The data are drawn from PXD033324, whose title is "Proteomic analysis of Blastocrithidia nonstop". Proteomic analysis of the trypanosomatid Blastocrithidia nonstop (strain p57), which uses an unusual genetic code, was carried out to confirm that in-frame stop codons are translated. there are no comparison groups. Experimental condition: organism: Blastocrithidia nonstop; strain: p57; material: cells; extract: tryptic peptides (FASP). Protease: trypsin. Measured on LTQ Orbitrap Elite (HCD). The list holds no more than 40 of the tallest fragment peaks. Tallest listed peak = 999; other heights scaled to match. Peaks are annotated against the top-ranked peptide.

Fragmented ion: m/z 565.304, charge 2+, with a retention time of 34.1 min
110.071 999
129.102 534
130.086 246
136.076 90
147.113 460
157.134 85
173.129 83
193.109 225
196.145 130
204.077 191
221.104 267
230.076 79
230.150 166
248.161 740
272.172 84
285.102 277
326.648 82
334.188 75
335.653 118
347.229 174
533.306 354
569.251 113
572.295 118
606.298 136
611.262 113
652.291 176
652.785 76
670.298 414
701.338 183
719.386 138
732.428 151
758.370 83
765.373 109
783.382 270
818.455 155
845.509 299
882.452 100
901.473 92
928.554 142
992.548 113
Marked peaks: y1 (147.113) | y2 (248.161) | y3 (347.229) | y7 (732.428) | y8 (845.509) | y9 (992.548) | b2 (285.102) | b5 (569.251) | b6 (670.298) | b6++ (335.653) | b7 (783.382) | b8 (882.452) | y1-H2O (129.102) | y1-NH3 (130.086) | y2-H2O (230.150) | b2-CH4SO (221.104) | b3-CH4SO (334.188) | b6-CH4SO (606.298) | b6-H2O (652.291) | b6-H2O++ (326.648) | b7-CH4SO (719.386) | b7-H2O (765.373) | b8-CH4SO (818.455) | parent-CH4SO++ (533.306) | immonium H (110.071)
Assignment: HM(ox)LGNTLVTK, 99%
Molecular formula: C48H84N14O15S; Matched intensity: 79%; Precursor neutral mass: 1128.593 Da